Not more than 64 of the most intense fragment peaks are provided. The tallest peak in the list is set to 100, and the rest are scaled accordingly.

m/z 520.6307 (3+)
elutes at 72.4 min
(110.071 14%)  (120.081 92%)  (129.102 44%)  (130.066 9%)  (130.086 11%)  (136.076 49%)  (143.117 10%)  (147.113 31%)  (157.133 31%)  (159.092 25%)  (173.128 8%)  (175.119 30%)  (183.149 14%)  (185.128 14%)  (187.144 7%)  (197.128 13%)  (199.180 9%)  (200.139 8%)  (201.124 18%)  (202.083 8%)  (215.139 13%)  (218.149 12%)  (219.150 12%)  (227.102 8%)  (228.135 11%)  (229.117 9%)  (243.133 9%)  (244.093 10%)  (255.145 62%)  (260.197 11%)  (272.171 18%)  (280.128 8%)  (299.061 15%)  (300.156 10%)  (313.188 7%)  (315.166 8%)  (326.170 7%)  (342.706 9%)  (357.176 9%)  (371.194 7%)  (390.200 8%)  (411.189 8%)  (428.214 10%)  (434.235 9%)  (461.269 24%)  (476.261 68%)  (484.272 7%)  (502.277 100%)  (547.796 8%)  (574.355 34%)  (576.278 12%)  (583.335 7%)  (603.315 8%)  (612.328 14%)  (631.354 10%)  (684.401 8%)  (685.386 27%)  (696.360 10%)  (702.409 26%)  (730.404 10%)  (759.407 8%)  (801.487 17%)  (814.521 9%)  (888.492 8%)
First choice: unassigned
Observed mass: 1558.870 Da

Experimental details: This sample is of Maribacter sp. MAR_2009_72 origin. Digestion was done with trypsin. The instrument was Q Exactive HF, and the fragmentation method was HCD.